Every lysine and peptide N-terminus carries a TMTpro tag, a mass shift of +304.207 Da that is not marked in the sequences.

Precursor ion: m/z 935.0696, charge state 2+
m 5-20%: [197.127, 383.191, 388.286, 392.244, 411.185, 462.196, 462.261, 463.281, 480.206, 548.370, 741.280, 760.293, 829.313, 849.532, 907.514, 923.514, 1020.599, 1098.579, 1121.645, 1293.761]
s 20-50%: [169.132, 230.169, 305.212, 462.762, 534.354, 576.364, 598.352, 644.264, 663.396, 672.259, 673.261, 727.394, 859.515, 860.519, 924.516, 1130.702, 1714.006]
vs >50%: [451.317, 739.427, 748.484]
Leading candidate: SALYPALTPSIK
P(correct): 99%
Could also be: nothing close
Modified residues: only the fixed ones
Calculated monoisotopic mass: 1868.1268 Da
Matched intensity: 43%
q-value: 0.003
Precursor neutral mass: 1868.125 Da
Residues whose order the peaks leave open: P5-A6, P9-I11
Labelled peaks: 451.317 is y1 +K, 748.484 is y4 +PSI, 849.532 is y5 +T, 1130.702 is y8 +PAL, 1293.761 is y9 +Y, 392.244 is b1 +S, 463.281 is b2 +A, 576.364 is b3 +L, 739.427 is b4 +Y, 907.514 is b6 +PA, 1020.599 is b7 +L, 1121.645 is b8 +T, 548.370 is a3, 305.212 is whole tag

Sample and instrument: Conditions of this sample: fraction: 5. Enzyme: trypsin. Fragment ions were generated by HCD.